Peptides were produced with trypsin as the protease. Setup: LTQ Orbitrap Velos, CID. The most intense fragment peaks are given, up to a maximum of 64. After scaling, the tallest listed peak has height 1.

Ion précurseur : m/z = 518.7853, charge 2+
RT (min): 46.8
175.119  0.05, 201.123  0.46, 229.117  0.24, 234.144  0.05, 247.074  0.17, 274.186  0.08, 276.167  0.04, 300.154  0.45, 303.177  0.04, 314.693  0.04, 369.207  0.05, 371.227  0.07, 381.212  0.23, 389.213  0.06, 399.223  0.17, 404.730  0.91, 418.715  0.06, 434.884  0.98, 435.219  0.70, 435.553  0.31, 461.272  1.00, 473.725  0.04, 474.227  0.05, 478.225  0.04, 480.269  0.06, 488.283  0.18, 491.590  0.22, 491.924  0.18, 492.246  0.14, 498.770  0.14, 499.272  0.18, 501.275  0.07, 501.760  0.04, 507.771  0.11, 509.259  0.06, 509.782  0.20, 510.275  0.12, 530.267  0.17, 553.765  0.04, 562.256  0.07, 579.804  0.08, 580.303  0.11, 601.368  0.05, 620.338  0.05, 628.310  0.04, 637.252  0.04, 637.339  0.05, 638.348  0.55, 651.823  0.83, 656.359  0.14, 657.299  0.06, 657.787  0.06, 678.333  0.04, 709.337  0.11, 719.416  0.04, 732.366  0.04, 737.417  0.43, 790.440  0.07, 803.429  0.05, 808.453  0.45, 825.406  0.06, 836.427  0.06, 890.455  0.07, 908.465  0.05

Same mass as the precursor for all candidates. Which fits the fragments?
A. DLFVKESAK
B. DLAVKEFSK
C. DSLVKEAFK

B.

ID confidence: firm, 99%
Peak annotations: a(2) (201.123) | b(2) (229.117) | y(2) (234.144) | b(3) (300.154) | a(4) (371.227) | y(3) (381.212) | b(4) (399.223) | y(7)++ (404.730) | y(8)++ (461.272) | y(4)-H2O (492.246) | prec-H2O++ (509.782) | prec-NH3++ (510.275) | y(5)-H2O (620.338) | y(5) (638.348) | b(6) (656.359) | y(6) (737.417) | y(7)-H2O (790.440) | b(7) (803.429) | y(7) (808.453) | b(8) (890.455)